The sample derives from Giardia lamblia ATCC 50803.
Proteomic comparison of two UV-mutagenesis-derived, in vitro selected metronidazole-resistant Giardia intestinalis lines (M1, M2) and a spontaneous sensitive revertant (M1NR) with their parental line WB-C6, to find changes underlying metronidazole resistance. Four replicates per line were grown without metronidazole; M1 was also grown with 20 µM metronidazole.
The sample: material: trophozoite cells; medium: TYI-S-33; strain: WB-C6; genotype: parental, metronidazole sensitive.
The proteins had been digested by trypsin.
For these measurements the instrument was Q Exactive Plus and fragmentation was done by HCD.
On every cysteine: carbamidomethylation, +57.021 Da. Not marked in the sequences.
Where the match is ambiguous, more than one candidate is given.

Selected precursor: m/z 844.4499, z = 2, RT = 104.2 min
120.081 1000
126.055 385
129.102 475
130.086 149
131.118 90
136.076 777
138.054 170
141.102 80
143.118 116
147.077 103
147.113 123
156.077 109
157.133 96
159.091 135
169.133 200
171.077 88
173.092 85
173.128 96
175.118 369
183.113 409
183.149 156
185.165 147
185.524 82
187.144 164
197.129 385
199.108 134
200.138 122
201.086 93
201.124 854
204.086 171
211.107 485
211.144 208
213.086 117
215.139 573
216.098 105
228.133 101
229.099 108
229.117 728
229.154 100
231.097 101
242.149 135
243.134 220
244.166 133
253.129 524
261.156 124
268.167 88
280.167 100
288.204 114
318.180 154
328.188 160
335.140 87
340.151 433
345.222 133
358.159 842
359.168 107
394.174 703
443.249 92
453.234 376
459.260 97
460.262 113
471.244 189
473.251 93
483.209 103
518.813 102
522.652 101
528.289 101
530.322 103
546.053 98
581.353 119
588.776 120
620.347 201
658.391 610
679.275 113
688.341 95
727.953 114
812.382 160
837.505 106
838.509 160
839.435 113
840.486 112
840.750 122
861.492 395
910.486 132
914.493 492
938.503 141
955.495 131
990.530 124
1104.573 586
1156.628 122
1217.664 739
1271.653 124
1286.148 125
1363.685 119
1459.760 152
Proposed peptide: EVEILNELQLLSCK [99%]
PTMs: only the fixed ones
Monoisotopic mass: 1686.8862 Da
Explained intensity: 36%
Bonds covered: 9 of 13
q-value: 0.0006
Protein match: Obg-like ATPase 1 (GL50803_00114246, A8BBM0)
Location: 210-223
Protein's organism: Giardia intestinalis
Assignments: 129.102 y1-H2O | 130.086 y1-NH3 | 147.113 y1 | 201.124 a2 | 211.107 b2-H2O | 229.117 b2 | 340.151 b3-H2O | 358.159 b3 | 394.174 y3 | 443.249 a4 | 453.234 b4-H2O | 471.244 b4 | 620.347 y5 | 861.492 y7 | 990.530 y8 | 1104.573 y9 | 1217.664 y10 | 1459.760 y12